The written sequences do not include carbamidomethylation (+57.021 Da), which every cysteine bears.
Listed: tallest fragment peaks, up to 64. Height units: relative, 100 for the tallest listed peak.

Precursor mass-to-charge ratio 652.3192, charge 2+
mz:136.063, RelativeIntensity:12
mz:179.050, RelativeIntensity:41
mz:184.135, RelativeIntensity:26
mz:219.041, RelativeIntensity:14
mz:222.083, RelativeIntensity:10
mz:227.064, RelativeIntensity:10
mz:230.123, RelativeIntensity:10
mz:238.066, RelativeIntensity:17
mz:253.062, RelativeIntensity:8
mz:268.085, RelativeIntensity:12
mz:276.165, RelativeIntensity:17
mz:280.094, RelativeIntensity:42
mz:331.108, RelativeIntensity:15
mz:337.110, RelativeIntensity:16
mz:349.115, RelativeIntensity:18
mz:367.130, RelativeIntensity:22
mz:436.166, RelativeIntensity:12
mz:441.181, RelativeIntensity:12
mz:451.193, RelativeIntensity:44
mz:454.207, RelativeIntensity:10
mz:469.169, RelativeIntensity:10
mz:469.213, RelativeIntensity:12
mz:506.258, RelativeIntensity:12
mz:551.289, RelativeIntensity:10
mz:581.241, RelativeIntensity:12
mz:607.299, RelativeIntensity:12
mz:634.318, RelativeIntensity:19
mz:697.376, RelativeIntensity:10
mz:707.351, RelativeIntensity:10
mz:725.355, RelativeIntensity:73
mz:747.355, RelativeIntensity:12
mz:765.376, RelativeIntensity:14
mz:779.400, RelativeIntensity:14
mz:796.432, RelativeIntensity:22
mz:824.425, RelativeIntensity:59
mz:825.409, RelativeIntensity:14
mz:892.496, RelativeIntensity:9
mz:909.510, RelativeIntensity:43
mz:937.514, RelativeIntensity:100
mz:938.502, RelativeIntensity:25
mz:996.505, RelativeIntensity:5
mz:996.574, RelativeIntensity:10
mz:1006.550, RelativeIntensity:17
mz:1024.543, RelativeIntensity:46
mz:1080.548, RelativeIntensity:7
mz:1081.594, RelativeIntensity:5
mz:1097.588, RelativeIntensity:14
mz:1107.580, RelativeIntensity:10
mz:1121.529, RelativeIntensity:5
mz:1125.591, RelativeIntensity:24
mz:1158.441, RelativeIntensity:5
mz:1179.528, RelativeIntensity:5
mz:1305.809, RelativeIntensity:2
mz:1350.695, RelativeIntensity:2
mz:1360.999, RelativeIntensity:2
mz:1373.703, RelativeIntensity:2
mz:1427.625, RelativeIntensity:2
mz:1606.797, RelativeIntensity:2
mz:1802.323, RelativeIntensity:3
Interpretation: RPVNEEVISTC, probability 99%
Theoretical neutral mass: 1302.6238 Da; Mass error: +0.0 ppm; Bonds covered: 5 of 10; Measured neutral mass: 1302.624 Da; Residues whose order the peaks leave open: R1-E6
Labelled peaks:
mz:136.063, RelativeIntensity:12, label:unassigned
mz:179.050, RelativeIntensity:41, label:y1
mz:184.135, RelativeIntensity:26, label:unassigned
mz:219.041, RelativeIntensity:14, label:unassigned
mz:222.083, RelativeIntensity:10, label:unassigned
mz:227.064, RelativeIntensity:10, label:unassigned
mz:230.123, RelativeIntensity:10, label:unassigned
mz:238.066, RelativeIntensity:17, label:unassigned
mz:253.062, RelativeIntensity:8, label:unassigned
mz:268.085, RelativeIntensity:12, label:unassigned
mz:276.165, RelativeIntensity:17, label:unassigned
mz:280.094, RelativeIntensity:42, label:y2
mz:331.108, RelativeIntensity:15, label:unassigned
mz:337.110, RelativeIntensity:16, label:unassigned
mz:349.115, RelativeIntensity:18, label:y3-H2O
mz:367.130, RelativeIntensity:22, label:y3
mz:436.166, RelativeIntensity:12, label:unassigned
mz:441.181, RelativeIntensity:12, label:unassigned
mz:451.193, RelativeIntensity:44, label:unassigned
mz:454.207, RelativeIntensity:10, label:unassigned
mz:469.169, RelativeIntensity:10, label:unassigned
mz:469.213, RelativeIntensity:12, label:unassigned
mz:506.258, RelativeIntensity:12, label:unassigned
mz:551.289, RelativeIntensity:10, label:unassigned
mz:581.241, RelativeIntensity:12, label:unassigned
mz:607.299, RelativeIntensity:12, label:unassigned
mz:634.318, RelativeIntensity:19, label:unassigned
mz:697.376, RelativeIntensity:10, label:unassigned
mz:707.351, RelativeIntensity:10, label:b6-H2O
mz:725.355, RelativeIntensity:73, label:b6
mz:747.355, RelativeIntensity:12, label:unassigned
mz:765.376, RelativeIntensity:14, label:unassigned
mz:779.400, RelativeIntensity:14, label:unassigned
mz:796.432, RelativeIntensity:22, label:a7
mz:824.425, RelativeIntensity:59, label:b7
mz:825.409, RelativeIntensity:14, label:unassigned
mz:892.496, RelativeIntensity:9, label:unassigned
mz:909.510, RelativeIntensity:43, label:a8
mz:937.514, RelativeIntensity:100, label:b8
mz:938.502, RelativeIntensity:25, label:unassigned
mz:996.505, RelativeIntensity:5, label:unassigned
mz:996.574, RelativeIntensity:10, label:unassigned
mz:1006.550, RelativeIntensity:17, label:b9-H2O
mz:1024.543, RelativeIntensity:46, label:b9
mz:1080.548, RelativeIntensity:7, label:unassigned
mz:1081.594, RelativeIntensity:5, label:unassigned
mz:1097.588, RelativeIntensity:14, label:unassigned
mz:1107.580, RelativeIntensity:10, label:b10-H2O
mz:1121.529, RelativeIntensity:5, label:unassigned
mz:1125.591, RelativeIntensity:24, label:b10
mz:1158.441, RelativeIntensity:5, label:unassigned
mz:1179.528, RelativeIntensity:5, label:unassigned
mz:1305.809, RelativeIntensity:2, label:unassigned
mz:1350.695, RelativeIntensity:2, label:unassigned
mz:1360.999, RelativeIntensity:2, label:unassigned
mz:1373.703, RelativeIntensity:2, label:unassigned
mz:1427.625, RelativeIntensity:2, label:unassigned
mz:1606.797, RelativeIntensity:2, label:unassigned
mz:1802.323, RelativeIntensity:3, label:unassigned

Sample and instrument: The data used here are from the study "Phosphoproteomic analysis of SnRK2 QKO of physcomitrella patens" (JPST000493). The sample: organism: Physcomitrella patens. The peptides result from digestion with trypsin. Tandem mass spectra were obtained on TripleTOF 5600.